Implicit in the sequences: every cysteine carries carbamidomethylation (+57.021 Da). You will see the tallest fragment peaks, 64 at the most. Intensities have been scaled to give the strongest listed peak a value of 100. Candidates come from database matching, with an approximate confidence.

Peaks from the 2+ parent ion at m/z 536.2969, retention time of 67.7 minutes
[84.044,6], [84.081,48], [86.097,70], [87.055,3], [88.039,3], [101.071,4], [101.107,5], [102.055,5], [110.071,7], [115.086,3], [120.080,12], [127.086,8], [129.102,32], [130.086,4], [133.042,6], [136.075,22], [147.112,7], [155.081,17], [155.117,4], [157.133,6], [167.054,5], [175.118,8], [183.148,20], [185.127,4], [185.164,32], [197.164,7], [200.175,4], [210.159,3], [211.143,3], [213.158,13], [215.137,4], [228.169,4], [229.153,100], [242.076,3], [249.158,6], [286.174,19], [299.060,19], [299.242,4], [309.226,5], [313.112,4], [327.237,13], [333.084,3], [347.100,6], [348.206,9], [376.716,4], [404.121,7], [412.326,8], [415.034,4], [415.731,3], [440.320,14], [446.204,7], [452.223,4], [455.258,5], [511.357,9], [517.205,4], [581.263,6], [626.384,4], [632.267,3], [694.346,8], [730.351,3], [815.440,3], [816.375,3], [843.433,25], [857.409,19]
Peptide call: KVVIADCGPL 99%
Mass error: -0.2 ppm | Intensity explained: 64% | Bonds covered: 7 of 9 | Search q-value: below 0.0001 | From protein: Peptidyl-prolyl cis-trans isomerase (LOC115592637, A0A671YP63) | Precursor neutral mass: 1070.579 Da
Labelled peaks: 84.081 = imm. K-NH3, 86.097 = imm. L/I, 88.039 = imm. D, 101.107 = a1, 127.086 = internal GP-CO, 133.042 = imm. C(cam), 155.081 = internal GP, 157.133 = internal IA-CO, 185.127 = internal IA, 185.164 = internal VI-CO, 200.175 = a2, 210.159 = b2-H2O, 211.143 = b2-NH3, 213.158 = internal VI, 228.169 = b2, 229.153 = y2, 286.174 = y3, 299.242 = a3, 309.226 = b3-H2O, 327.237 = b3, 333.084 = internal DCG, 347.100 = internal ADC, 404.121 = internal ADCG, 412.326 = a4, 440.320 = b4, 446.204 = y4, 511.357 = b5, 626.384 = b6, 632.267 = y6, 815.440 = a8, 843.433 = b8

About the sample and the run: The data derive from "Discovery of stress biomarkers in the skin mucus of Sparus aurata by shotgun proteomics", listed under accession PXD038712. The analysed material came from Sparus aurata. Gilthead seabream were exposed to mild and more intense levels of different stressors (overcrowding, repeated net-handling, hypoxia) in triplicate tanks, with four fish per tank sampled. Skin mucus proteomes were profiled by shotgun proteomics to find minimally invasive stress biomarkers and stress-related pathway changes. Sample details: material: skin mucus; treatment: repeated net-handling. enzyme=trypsin. Which instrument? Q Exactive.